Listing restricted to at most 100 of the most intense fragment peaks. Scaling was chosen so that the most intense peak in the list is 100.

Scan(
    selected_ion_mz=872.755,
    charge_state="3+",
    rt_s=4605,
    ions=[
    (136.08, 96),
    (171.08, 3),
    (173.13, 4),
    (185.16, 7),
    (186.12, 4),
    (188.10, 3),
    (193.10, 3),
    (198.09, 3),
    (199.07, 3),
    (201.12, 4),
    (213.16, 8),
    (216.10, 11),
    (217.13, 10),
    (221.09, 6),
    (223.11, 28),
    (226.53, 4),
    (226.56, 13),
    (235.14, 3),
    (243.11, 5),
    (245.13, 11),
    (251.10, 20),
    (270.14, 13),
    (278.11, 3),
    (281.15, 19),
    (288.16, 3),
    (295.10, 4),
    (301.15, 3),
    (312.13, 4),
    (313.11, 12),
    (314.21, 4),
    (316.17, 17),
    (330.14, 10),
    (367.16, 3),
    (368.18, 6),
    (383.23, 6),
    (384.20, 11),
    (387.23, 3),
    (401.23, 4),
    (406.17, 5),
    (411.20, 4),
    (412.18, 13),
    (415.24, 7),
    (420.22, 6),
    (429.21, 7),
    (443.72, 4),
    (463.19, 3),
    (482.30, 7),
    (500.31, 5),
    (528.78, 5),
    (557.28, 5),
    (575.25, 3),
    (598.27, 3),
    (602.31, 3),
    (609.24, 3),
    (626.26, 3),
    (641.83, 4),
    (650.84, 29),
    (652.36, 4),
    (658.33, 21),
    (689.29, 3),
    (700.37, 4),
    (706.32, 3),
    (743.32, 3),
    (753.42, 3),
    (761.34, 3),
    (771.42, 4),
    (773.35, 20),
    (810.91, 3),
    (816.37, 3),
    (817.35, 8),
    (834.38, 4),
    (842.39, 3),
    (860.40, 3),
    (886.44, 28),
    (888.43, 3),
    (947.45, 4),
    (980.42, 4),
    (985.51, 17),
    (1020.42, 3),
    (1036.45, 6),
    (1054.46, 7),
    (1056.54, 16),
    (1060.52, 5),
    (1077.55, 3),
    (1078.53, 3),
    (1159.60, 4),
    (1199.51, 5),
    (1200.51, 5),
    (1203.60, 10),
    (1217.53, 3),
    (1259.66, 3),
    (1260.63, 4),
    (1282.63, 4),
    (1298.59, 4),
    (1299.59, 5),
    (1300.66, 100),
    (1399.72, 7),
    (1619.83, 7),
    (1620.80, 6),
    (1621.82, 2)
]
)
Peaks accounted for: {"420.22": "y4", "557.28": "y5 +H", "658.33": "y6 +T", "773.35": "y7 +D", "886.44": "y8 +L", "443.72": "y8++", "985.51": "y9 +V", "1056.54": "y10 +A", "528.78": "y10++", "1203.60": "y11 +F", "602.31": "y11++", "1300.66": "y12 +P", "650.84": "y12++", "1399.72": "y13 +V", "700.37": "y13++", "1619.83": "y15 +GY", "216.10": "b2 +QS", "330.14": "b3 +N", "429.21": "b4 +V", "706.32": "b6 +YN", "834.38": "b7 +Q", "1054.46": "b9 +YG", "1217.53": "b10 +Y", "316.17": "y3-NH3", "641.83": "y12-H2O++", "947.45": "y17-NH3++", "198.09": "b2-H2O", "199.07": "b2-NH3", "312.13": "b3-H2O", "313.11": "b3-NH3", "411.20": "b4-H2O", "412.18": "b4-NH3", "575.25": "b5-NH3", "689.29": "b6-NH3", "816.37": "b7-H2O", "817.35": "b7-NH3", "980.42": "b8-NH3", "1036.45": "b9-H2O", "1199.51": "b10-H2O", "1200.51": "b10-NH3", "1298.59": "b11-H2O", "188.10": "a2", "185.16": "internal VL-CO", "193.10": "internal YG-CO", "213.16": "internal VL", "217.13": "internal PF-CO", "221.09": "internal YG", "243.11": "internal NQ", "245.13": "internal PF", "278.11": "internal YN", "301.15": "internal SNV", "406.17": "internal YNQ", "415.24": "internal VPFA", "463.19": "internal NQYG", "136.08": "immonium Y", "1299.59": "b11-H2O M+1"}
Assignment: QSNVYNQYGYVPFAVLDTHSTGR
ID confidence: confident
Modified residues: none | Chemical formula: C117H170N32O37 | Calculated monoisotopic mass: 2615.2405 Da | Share of listed intensity explained: 71% | Backbone bonds with an ion: 17 of 22 | Neutral mass: 2615.243 Da | Order not fixed by the main ion series: Q1-S2, Y5-N6, S20-R23

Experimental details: Species: Fomitopsis pinicola. Protein cleavage by trypsin. Note that the instrument was Orbitrap Exploris 480.